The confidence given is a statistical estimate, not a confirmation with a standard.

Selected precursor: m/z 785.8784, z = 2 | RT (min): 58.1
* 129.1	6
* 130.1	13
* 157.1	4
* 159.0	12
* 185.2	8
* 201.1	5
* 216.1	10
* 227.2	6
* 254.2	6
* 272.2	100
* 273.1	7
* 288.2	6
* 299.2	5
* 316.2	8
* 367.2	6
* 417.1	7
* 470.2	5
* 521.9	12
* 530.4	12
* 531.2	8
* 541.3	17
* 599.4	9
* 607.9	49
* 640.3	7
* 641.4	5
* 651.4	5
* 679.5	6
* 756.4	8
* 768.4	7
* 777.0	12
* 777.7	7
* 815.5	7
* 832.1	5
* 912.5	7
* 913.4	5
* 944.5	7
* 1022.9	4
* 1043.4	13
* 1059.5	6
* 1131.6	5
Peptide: WETELNSAVPGDPR
Estimated probability: 90%
Modifications: none | Molecular formula: C68H103N19O24 | Precursor mass error: -0.1 ppm | Explained intensity: 42% | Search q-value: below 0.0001 | Taxon: Mycolicibacterium smegmatis
Annotation:
ion	m/z
y2	272.2
y5	541.3
p-18^2	777.0
b6-17	756.4
b2	316.2
b3	417.1
y9	912.5
y6	640.3
y2-18	254.2
a2	288.2
y1-18	157.1

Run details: The sample was sourced from Mycolicibacterium smegmatis. Cleavage enzyme: trypsin. Tandem mass spectra were obtained on Orbitrap Fusion. MS2 resolution: low (0.5 m/z tolerance).